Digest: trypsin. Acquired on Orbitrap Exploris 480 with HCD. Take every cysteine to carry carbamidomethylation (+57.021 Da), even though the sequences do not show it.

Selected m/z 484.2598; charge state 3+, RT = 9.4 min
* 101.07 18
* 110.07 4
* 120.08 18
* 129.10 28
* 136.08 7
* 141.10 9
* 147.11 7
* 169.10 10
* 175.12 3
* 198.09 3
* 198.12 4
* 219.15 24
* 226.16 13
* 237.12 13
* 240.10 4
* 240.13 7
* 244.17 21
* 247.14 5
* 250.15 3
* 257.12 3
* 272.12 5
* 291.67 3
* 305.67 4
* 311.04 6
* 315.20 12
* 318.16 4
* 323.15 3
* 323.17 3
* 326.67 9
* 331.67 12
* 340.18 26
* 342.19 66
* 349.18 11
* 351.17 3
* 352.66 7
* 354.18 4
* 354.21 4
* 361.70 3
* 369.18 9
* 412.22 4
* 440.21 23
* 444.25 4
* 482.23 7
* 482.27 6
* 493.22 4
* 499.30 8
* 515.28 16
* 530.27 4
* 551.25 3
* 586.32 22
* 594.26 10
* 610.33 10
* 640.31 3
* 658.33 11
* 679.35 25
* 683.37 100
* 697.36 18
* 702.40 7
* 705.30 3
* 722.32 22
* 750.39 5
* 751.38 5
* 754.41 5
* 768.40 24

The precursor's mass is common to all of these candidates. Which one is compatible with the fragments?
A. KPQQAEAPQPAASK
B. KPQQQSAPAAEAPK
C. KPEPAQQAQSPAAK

Answer: B
Match counts for b and y ions: 4 for A, 17 for B and 2 for C.

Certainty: 0.99
Ions assigned:
101.07,imm. Q
129.10,y1-H2O
147.11,y1
169.10,b3-NH3++
226.16,b2
240.13,int. APA
244.17,y2
257.12,int. QQ
272.12,int. AAE
305.67,b5++
315.20,y3
340.18,b6-H2O++
342.19,y7++
349.18,b6++
354.18,int. PQQ
354.21,b3
369.18,int. PAAE
412.22,y9-H2O++
440.21,int. PAAEA
444.25,y4
482.23,int. PQQQ
482.27,b4
515.28,y5
586.32,y6
610.33,b5
640.31,int. PQQQSA
679.35,b6-H2O
683.37,y7
697.36,b6
750.39,b7-H2O
751.38,b7-NH3
754.41,y8
768.40,b7